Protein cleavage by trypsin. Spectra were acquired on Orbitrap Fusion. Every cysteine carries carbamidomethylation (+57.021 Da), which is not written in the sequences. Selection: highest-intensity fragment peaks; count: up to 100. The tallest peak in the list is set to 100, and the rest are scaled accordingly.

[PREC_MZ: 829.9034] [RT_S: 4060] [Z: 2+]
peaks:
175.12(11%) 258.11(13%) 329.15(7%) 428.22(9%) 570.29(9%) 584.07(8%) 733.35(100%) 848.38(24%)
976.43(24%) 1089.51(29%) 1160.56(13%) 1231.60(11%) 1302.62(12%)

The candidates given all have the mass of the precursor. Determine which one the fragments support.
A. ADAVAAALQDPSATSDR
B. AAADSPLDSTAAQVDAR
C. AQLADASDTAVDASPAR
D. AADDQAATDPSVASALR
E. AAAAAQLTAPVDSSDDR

A, that is, ADAVAAALQDPSATSDR. Totals of matched b and y ions: 11 for A, 2 for B, 4 for C, 2 for D and 1 for E.

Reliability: 99%
Marked peaks: 175.12: y1, 258.11: b3, 428.22: b5, 570.29: b7, 733.35: y7, 848.38: y8, 976.43: y9, 1089.51: y10, 1160.56: y11, 1231.60: y12, 1302.62: y13